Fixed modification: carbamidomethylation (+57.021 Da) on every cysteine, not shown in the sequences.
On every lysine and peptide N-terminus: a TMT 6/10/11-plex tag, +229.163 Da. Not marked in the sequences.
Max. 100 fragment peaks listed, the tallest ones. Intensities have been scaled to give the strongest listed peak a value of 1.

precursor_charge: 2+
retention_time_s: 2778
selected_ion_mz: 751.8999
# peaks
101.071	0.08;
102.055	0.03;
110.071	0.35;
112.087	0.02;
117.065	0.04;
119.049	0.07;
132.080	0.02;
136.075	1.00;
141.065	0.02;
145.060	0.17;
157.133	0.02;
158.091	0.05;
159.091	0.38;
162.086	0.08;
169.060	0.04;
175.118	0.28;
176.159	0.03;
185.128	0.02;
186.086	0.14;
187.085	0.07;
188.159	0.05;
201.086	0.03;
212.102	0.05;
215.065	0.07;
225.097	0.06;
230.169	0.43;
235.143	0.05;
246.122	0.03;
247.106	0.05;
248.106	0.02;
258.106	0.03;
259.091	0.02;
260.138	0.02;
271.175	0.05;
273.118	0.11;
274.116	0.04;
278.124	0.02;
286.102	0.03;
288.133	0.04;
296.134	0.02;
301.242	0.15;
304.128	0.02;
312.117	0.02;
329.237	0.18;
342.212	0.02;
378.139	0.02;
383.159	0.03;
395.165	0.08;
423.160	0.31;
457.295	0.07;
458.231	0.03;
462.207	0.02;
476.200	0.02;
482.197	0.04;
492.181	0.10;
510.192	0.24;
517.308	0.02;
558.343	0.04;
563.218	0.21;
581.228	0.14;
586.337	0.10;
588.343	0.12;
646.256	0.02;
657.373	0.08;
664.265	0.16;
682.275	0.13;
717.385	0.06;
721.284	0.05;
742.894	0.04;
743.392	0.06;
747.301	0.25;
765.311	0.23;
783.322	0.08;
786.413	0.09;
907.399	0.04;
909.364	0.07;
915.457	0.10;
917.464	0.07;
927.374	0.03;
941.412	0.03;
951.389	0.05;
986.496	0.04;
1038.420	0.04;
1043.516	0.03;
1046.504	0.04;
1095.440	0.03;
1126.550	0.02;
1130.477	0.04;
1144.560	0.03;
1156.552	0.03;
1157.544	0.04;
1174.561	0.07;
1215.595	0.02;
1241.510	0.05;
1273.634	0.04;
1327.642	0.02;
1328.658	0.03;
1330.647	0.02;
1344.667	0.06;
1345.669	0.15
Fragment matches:
175.118	y1 +R
517.308	y5
588.343	y6 +A
717.385	y7 +E
917.464	y9 +AE
1046.504	y10 +E
1174.561	y11 +Q
329.237	b1 +V
457.295	b2 +Q
586.337	b3 +E
657.373	b4 +A
786.413	b5 +E
915.457	b6 +E
986.496	b7 +A
1043.516	b8 +G
1144.560	b9 +T
1215.595	b10 +A
158.091	y1-NH3
271.175	y2-NH3
342.212	y3-NH3
1156.552	y11-H2O
1157.544	y11-NH3
1126.550	b9-H2O
301.242	a1
558.343	a3
742.894	p-H2O++
743.392	p-NH3++
258.106	internal EAG
101.071	imm Q
102.055	imm E
112.087	imm R-NH3
230.169	cleaved tag
Best match: VQEAEEAGTALR (0.99)
Formula: C60[13C]4H108N17[15N]O23
Precursor error: -5.8 ppm
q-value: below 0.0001
Source protein: Arf-GAP with coiled-coil, ANK repeat and PH domain-containing protein 1 (Acap1, Q8K2H4)
Protein positions: 149-160
Species: Mus musculus
Precursor neutral mass: 1501.785 Da
Order not shown by the fragments: none

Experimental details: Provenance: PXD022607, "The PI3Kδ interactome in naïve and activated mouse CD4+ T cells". The sample under study is from Mus musculus. The digestion used trypsin. MS2 spectra: HCD, acquired on Q Exactive Plus.